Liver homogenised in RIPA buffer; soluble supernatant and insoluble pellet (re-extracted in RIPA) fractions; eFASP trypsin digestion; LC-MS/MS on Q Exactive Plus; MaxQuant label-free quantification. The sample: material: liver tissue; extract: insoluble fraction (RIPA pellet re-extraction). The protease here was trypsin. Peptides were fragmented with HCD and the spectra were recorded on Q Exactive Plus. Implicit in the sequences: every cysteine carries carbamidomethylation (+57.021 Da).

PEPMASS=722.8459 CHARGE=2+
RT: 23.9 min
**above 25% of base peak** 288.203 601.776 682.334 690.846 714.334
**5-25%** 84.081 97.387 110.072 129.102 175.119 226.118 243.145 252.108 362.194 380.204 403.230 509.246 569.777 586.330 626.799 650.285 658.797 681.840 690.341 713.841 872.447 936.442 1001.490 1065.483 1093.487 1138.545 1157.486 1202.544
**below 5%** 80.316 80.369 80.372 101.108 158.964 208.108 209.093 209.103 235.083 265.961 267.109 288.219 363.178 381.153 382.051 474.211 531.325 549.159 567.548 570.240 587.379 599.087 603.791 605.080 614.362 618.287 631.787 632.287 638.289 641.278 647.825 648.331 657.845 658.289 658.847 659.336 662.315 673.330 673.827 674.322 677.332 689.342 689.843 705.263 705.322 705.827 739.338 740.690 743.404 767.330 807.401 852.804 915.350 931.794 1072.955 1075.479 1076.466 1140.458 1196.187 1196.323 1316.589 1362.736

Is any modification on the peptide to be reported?
Yes, the peptide carries oxidation on M7.

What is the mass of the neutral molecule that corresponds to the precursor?
Neutral mass: 1443.677 Da; formula: (m/z − 1.00728) × 2.

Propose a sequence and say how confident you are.
KNHEEEM[Oxidation]KDLR
Probability: 99%
Also possible: none

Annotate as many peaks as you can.
84.081 → imm K-NH3
101.108 → a1
110.072 → imm H
175.119 → y1
226.118 → b2-NH3
243.145 → b2
252.108 → int NH
267.109 → int HE
288.203 → y2
362.194 → b3-H2O
363.178 → b3-NH3
380.204 → b3
381.153 → int NHE
403.230 → y3
509.246 → b4
531.325 → y4
569.777 → y9-CH4SO²⁺
570.240 → b9-H2O²⁺
601.776 → y9²⁺
614.362 → y5-CH4SO
626.799 → y10-CH4SO²⁺
638.289 → b5
650.285 → y10-NH3²⁺
658.797 → y10²⁺
690.846 → prec-CH4SO²⁺
713.841 → prec-H2O²⁺
714.334 → prec-NH3²⁺
739.338 → a6
743.404 → y6-CH4SO
767.330 → b6
807.401 → y6
872.447 → y7-CH4SO
936.442 → y7
1001.490 → y8-CH4SO
1065.483 → y8
1093.487 → b9-CH4SO
1138.545 → y9-CH4SO
1140.458 → b9-NH3
1157.486 → b9
1202.544 → y9
1316.589 → y10